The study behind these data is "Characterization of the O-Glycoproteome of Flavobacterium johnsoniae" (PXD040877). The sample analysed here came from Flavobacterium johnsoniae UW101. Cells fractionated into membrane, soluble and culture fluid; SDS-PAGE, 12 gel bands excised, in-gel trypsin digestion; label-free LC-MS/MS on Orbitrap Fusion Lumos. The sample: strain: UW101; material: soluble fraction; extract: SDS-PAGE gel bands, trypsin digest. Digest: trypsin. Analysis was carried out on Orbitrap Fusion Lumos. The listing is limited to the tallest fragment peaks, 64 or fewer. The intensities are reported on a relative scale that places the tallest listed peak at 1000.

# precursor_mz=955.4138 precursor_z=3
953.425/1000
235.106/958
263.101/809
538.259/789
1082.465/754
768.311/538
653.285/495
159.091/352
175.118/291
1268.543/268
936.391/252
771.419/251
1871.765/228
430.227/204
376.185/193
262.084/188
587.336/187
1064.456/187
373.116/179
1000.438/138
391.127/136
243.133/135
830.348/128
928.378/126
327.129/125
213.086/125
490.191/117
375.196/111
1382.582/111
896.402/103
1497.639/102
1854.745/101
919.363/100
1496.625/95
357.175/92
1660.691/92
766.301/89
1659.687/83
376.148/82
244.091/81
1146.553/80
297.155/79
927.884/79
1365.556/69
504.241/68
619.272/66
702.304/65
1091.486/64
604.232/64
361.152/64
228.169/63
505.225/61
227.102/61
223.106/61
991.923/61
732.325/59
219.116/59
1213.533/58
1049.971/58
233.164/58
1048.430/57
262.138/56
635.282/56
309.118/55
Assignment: DFIENM(ox)VKPDYNNWEGKDDYAER
Match confidence: 99%
Could also be: n/a
Mods: oxidation on M6
Share of listed intensity explained: 86%
Backbone bonds with an ion: 19 of 22
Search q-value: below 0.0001
Neutral mass: 2863.220 Da
Fragment matches: {"953.425": "y8+", "235.106": "a2+", "263.101": "b2+", "538.259": "y4+", "1082.465": "y9+", "768.311": "y6+", "653.285": "y5+", "159.091": "imm W", "175.118": "y1+", "1268.543": "y10+", "936.391": "y15++", "1871.765": "y15+", "376.185": "b3+", "262.084": "int. NM(ox)", "1064.456": "y9-H2O+", "373.116": "int. ENM(ox)-H2O", "1000.438": "y16++", "391.127": "int. ENM(ox)", "243.133": "int. IE", "830.348": "y13++", "928.378": "y15-NH3++ M+1", "213.086": "int. PD", "490.191": "int. ENM(ox)V", "375.196": "y3+", "1382.582": "y11+", "896.402": "y7+", "1497.639": "y12+ M+1", "1854.745": "y15-NH3+", "1496.625": "y12+", "357.175": "int. IEN", "1660.691": "y13+ M+1", "766.301": "b6+", "1659.687": "y13+", "376.148": "y6-NH3++", "244.091": "int. EN", "927.884": "y15-NH3++", "1365.556": "y11-NH3+", "504.241": "int. FIEN", "619.272": "b5+", "702.304": "b6-CH4SO+", "604.232": "int. PDYNN", "361.152": "int. NM(ox)V", "228.169": "int. VK", "505.225": "b4+", "991.923": "y16-NH3++", "1049.971": "y17++", "635.282": "y5-H2O+"}